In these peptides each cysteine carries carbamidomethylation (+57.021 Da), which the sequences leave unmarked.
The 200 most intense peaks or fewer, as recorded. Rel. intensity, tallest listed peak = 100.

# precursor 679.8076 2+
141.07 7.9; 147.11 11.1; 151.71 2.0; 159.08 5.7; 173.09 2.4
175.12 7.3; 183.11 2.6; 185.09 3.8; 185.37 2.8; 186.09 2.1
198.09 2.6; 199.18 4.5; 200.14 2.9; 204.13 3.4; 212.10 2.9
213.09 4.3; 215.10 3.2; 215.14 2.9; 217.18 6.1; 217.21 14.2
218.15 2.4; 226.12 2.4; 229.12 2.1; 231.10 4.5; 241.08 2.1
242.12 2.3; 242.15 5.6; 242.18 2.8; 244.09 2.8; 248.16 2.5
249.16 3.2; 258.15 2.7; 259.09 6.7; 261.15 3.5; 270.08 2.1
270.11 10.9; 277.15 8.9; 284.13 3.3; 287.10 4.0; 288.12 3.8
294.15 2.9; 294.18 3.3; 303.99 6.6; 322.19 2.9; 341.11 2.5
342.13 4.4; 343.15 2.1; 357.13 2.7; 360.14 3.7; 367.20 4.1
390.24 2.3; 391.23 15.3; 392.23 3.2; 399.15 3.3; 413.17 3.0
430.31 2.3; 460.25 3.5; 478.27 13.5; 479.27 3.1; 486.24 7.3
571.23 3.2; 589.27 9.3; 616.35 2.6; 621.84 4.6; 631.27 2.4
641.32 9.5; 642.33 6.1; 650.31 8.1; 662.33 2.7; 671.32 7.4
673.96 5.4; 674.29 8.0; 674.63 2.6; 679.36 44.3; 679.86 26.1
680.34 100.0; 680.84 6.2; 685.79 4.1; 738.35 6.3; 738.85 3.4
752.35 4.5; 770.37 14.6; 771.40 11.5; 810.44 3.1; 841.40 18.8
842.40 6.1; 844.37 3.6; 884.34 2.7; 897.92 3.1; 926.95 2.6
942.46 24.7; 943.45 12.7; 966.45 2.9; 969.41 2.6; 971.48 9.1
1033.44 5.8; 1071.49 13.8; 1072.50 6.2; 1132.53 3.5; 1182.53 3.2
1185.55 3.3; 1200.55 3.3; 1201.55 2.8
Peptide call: GTEETAEYSPFK (99%)
Molecular formula: C60H87N13O23 | Theoretical neutral mass: 1357.6038 Da | Backbone bonds with an ion: 10 of 11 | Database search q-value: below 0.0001 | Protein's organism: Bos taurus | Order not shown by the fragments: G1-T2
Ions assigned: 942.46 y8, 841.40 y7, 391.23 y3, 770.37 y6, 1071.49 y9, 478.27 y4, 147.11 y1, 270.11 b3-18, 641.32 y5, 277.15 y2-17, 141.07 b2-18, 1072.50 y9 13C, 642.33 y5 13C, 842.40 y7 13C, 159.08 b2, 752.35 y6-18, 288.12 b3, 460.25 y4-18, 294.18 y2, 1200.55 y10, 399.15 b4-18, 392.23 y3 13C, 571.23 b6-18, 1182.53 y10-18, 479.27 y4 13C, 1201.55 y10 13C

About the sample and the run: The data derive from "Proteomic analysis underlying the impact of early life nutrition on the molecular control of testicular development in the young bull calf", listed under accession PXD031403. organism=Bos taurus. Experimental condition: material: testes parenchyma. The sample was digested using trypsin. For these measurements the instrument was Q Exactive and fragmentation was done by HCD.